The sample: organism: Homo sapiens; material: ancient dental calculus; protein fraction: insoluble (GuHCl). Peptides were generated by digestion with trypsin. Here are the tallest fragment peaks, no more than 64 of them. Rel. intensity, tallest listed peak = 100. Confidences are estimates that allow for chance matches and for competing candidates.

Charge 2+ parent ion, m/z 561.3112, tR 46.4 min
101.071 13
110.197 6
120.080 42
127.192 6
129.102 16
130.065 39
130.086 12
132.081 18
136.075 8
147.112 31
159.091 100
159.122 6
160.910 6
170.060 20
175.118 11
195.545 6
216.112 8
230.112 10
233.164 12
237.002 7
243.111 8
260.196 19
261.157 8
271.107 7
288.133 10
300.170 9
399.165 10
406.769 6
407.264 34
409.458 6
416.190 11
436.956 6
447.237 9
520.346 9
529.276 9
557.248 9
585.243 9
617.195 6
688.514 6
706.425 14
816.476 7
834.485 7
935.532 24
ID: WTQWIFLK - 0.99
Modifications: none
Formula: C58H80N12O11
Mass error: +0.8 ppm
Explained intensity: 67%
Bonds covered: 7 of 7
Labelled peaks:
147.11,y1
260.20,y2
407.26,y3
520.35,y4
706.43,y5
834.49,y6
935.53,y7
288.13,b2
416.19,b3
129.10,y1-H2O
130.09,y1-NH3
399.17,b3-NH3
585.24,b4-NH3
230.11,internal TQ
233.16,internal IF-CO
261.16,internal IF
300.17,internal WI
447.24,internal WIF
529.28,internal TQWI
101.07,imm Q
120.08,imm F
159.09,imm W